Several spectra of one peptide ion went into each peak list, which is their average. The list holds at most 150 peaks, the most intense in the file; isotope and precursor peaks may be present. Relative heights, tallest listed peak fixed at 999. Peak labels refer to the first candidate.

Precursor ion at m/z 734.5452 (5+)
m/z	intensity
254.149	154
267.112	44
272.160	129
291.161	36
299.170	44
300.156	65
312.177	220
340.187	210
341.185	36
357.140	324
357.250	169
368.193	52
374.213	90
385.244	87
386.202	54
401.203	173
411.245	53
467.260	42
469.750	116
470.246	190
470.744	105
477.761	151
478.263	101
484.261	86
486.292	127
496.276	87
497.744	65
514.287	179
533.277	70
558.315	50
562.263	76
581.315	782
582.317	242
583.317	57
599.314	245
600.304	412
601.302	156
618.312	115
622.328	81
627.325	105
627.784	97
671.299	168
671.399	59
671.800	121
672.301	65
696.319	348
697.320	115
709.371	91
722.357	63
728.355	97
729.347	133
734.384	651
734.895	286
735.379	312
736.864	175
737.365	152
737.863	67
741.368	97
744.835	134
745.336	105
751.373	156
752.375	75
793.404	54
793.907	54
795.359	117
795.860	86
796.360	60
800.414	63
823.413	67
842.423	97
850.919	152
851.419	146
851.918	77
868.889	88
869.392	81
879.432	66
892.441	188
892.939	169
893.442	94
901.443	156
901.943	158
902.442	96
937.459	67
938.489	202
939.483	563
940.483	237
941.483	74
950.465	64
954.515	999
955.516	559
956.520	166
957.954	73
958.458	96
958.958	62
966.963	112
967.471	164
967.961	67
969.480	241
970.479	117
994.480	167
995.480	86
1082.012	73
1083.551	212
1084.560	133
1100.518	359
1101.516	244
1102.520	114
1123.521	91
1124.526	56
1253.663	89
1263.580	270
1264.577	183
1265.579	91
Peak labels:
ion	m/z
y(5)^2+	291.161
b(3)	299.170
y(2)	312.177
b(4)-H2O	368.193
b(4)	386.202
b(5)-H2O	467.260
y(4)	484.261
y(9)^2+	497.744
y(10)^2+	562.263
y(5)	581.315
y(5) 13C	582.317
y(5) 13C2	583.317
b(6)	622.328
y(11)^2+	627.784
y(12)^2+	671.299
y(12)^2+ 13C	671.800
y(12)^2+ 13C2	672.301
y(6)	709.371
PRQPQD internal	722.357
b(13)-NH3^2+	728.355
b(13)^2+	736.864
b(13)^2+ 13C	737.365
b(13)^2+ 13C2	737.863
y(13)^2+	744.835
y(13)^2+ 13C	745.336
b(7)	751.373
b(7) 13C	752.375
b(14)^2+	793.404
b(14)^2+ 13C	793.907
y(14)^2+	795.359
y(14)^2+ 13C	795.860
y(14)^2+ 13C2	796.360
y(7)	823.413
b(15)^2+	850.919
b(15)^2+ 13C	851.419
b(15)^2+ 13C2	851.918
y(15)^2+	868.889
y(15)^2+ 13C	869.392
b(16)^2+	901.443
b(16)^2+ 13C	901.943
b(16)^2+ 13C2	902.442
y(8)	937.459
b(17)-H2O^2+	957.954
b(17)-NH3^2+	958.458
b(17)-NH3^2+ 13C	958.958
b(17)^2+	966.963
b(17)^2+ 13C	967.471
b(17)^2+ 13C2	967.961
y(9)	994.480
y(9) 13C	995.480
b(19)-H2O^2+	1082.012
y(10)	1123.521
y(10) 13C	1124.526
Shortlist:
  ANISVHEPRQPQDIDTMFTFSMEGNNQPTAHR (99%)
Modified residues: none
Calculated monoisotopic mass: 3667.6896 Da
Explained intensity: 34%
Bond coverage: 21 of 31
Protein's organism: Escherichia coli
Order not fixed by the main ion series: A1-I3, V5-H6, P8-D13, T29-A30, H31-R32

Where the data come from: Origin (species): Escherichia coli. The spectra were recorded with HCD fragmentation.